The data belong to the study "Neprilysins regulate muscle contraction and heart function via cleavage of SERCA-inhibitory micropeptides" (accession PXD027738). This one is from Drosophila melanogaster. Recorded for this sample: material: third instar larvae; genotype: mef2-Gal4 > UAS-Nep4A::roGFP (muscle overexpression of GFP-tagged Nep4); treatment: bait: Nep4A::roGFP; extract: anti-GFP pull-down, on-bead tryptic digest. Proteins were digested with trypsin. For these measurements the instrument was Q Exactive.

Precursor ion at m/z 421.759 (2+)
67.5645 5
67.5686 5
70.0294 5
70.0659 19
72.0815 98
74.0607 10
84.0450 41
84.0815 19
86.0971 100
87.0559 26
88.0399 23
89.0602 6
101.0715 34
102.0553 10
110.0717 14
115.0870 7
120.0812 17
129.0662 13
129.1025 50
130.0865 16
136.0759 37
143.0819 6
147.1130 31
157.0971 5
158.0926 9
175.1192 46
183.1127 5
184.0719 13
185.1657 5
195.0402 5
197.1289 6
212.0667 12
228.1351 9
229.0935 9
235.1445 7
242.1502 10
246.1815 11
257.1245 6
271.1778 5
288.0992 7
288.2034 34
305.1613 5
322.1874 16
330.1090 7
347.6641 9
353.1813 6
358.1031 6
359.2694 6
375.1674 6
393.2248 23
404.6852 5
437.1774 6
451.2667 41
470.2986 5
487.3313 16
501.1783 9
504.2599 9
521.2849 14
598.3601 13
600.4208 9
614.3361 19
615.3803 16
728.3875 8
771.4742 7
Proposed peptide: AGVQQLVK
Estimated confidence: 99%
Elemental formula: C37H67N11O11
Theoretical neutral mass: 841.5022 Da
Bonds covered: 6 of 7
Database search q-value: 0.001
Fragment assignments: 147.11 (y1); 246.18 (y2); 359.27 (y3); 615.38 (y5); 771.47 (y7); 129.07 (b2); 228.14 (b3); 129.10 (y1-H2O); 130.09 (y1-NH3); 470.30 (y4-NH3); 598.36 (y5-NH3); 101.07 (a2); 72.08 (Imm-V); 84.05 (Imm-Q-NH3); 84.08 (Imm-K-NH3); 86.10 (Imm-L/I)